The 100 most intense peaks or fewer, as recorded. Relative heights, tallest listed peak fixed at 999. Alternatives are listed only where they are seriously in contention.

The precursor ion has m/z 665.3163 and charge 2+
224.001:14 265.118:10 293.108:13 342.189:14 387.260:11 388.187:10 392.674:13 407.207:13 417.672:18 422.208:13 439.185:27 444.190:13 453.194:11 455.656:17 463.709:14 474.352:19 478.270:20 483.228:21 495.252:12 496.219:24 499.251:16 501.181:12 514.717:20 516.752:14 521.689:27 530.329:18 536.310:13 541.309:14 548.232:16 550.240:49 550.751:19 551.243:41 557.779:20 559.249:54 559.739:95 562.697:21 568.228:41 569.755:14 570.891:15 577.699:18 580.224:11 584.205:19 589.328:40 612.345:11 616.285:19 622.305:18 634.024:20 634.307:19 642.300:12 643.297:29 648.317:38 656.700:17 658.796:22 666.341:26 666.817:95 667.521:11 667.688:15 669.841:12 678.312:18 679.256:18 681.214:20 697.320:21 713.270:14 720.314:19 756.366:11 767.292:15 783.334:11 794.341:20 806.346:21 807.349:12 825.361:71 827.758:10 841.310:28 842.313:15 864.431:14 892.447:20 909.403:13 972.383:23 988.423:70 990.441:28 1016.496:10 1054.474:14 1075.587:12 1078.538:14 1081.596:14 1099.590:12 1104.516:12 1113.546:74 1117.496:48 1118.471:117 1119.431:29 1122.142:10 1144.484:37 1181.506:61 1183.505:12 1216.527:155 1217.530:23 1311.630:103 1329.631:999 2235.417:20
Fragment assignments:
- y3+, 439.19
- y8-H2O++, 550.24
- y8++, 559.25
- y4+, 568.23
- b5-H2O+, 616.29
- b5+, 634.31
- y5-H2O+, 678.31
- y6+, 825.36
- y7+, 988.42
- b8+, 1054.47
- b9+, 1183.51
- y9+, 1216.53
- y9+ isotope, 1217.53
Match: IVEYEKEM[Dioxidation]EK
Conf.: very likely
PTMs: dioxidation on M8; Elemental formula: C57H92N12O22S; Calculated mass: 1328.6170 Da; Bond coverage: 9 of 9; Protein's organism: Homo sapiens; Order taken from the database: none

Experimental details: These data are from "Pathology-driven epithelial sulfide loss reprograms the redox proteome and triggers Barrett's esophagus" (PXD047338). The specimen is from Homo sapiens. Sample details: material: esophageal biopsy. Protease for the digest: trypsin. For these measurements the instrument was timsTOF Pro 2.